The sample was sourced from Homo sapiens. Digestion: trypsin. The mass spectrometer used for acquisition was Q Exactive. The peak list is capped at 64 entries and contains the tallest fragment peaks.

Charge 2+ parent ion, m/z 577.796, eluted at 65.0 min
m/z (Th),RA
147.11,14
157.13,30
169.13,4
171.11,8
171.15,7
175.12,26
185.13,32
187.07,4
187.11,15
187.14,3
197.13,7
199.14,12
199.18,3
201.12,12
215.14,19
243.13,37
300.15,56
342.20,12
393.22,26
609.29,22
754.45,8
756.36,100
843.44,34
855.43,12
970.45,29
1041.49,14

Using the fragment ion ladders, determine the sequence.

The precursor at m/z 577.796, charge 2+, has a neutral mass of 1153.577 Da.

y ladder from the C-terminus, baseline water + proton = 19.018:
y1 175.12: +156.10 = R
y3 393.22: +218.10 = a mass that would fit A + F
y5 609.29: +216.07 = a mass that would fit D + T, or E + S
y6 756.36: +147.07 = F
y7 855.43: +99.07 = V
y8 970.45: +115.02 = possibly D
y9 1041.49: +71.04 = A
Step from the final y ion to the whole peptide (MH+): 113.09 = L/I

b ladder, read from the N-terminal end, beginning with a proton (1.007):
b2 185.13: +184.12 = a mass that would fit A + L/I
b3 300.15: +115.02 = possibly D

Combined: LA<gap 115.02>VF<gap 216.07><gap 218.10>R. These steps give only the mass of each gap. Any L could be I.

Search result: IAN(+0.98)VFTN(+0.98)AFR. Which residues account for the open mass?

115.02 = N(+0.98) (calculated 115.027)
216.07 = TN(+0.98) (calculated 216.075)
218.10 = AF (calculated 218.106)
The whole peptide comes to 1153.577 Da, against 1153.577 measured.

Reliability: 0.99
Explained peaks:
175.12  y1+
393.22  y3+
609.29  y5+
756.36  y6+
855.43  y7+
970.45  y8+
1041.49  y9+
185.13  b2+
300.15  b3+
157.13  a2+
187.07  int AN(+0.98)